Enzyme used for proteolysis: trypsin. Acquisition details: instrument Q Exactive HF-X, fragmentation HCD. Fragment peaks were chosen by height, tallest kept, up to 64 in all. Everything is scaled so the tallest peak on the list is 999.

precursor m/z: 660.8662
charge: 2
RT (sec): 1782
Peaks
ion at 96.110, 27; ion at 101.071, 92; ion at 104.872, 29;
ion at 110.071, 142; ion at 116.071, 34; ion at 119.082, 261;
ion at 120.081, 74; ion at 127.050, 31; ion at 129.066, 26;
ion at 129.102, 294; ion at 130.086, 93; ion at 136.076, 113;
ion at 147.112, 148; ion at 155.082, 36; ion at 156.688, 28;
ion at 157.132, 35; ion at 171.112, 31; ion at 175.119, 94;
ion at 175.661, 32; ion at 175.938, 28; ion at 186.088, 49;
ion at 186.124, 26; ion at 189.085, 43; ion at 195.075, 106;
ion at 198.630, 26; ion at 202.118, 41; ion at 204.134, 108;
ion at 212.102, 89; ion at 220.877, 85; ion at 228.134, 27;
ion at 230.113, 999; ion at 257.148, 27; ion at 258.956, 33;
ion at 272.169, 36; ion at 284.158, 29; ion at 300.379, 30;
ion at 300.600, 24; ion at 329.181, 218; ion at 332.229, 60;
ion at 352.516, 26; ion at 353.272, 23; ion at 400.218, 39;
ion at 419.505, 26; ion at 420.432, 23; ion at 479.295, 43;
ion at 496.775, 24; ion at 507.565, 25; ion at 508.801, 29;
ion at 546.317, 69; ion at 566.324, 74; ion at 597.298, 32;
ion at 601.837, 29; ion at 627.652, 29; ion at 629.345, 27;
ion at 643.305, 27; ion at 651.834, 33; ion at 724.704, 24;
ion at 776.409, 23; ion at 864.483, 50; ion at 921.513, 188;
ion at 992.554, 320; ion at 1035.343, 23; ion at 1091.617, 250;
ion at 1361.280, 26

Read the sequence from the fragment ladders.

The precursor ion (m/z 660.8662, charge 2+) has a neutral mass of 1319.718 Da.

y ions read from the C-terminal end; the starting point is water plus a proton (19.018):
y1 147.112: +128.094 = K
y2 204.134: +57.022 = G
y3 332.229: +128.095 = K
y4 479.295: +147.066 = F
y5 566.324: +87.029 = S
y? 864.483: +298.159 = a gap (residues unknown)
y? 921.513: +57.030 = G
y? 992.554: +71.041 = A
y? 1091.617: +99.063 = V
Interval from the last y ion to the full peptide (MH+): 229.11 = possibly Q + T

b series, read from the N-terminus, beginning at a proton (1.007):
b2 230.113: +229.106 = possibly Q + T
b3 329.181: +99.068 = V
b4 400.218: +71.037 = A

Together the steps give [229.106 Da]VAG[298.159 Da]SFKGK, with each open stretch written as its mass.

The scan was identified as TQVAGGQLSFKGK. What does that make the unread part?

The gap of 229.106 is TQ, calculated 229.106.
The gap of 298.159 is GQL, calculated 298.164.
The peptide's calculated mass is 1319.720 Da.

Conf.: very strong
Annotated peaks: imm. Q 101.071, imm. F 120.081, internal AG 129.066, y1-H2O 129.102, y1-NH3 130.086, y1 147.112, internal VA 171.112, internal GQ 186.088, y2-H2O 186.124, a2 202.118, y2 204.134, b2-H2O 212.102, internal QV 228.134, b2 230.113, b3 329.181, y3 332.229, b4 400.218, y4 479.295, y10 2+ 496.775, y11 2+ 546.317, y5 566.324, y12-NH3 2+ 601.837, y8 864.483, y9 921.513, y10 992.554, y11 1091.617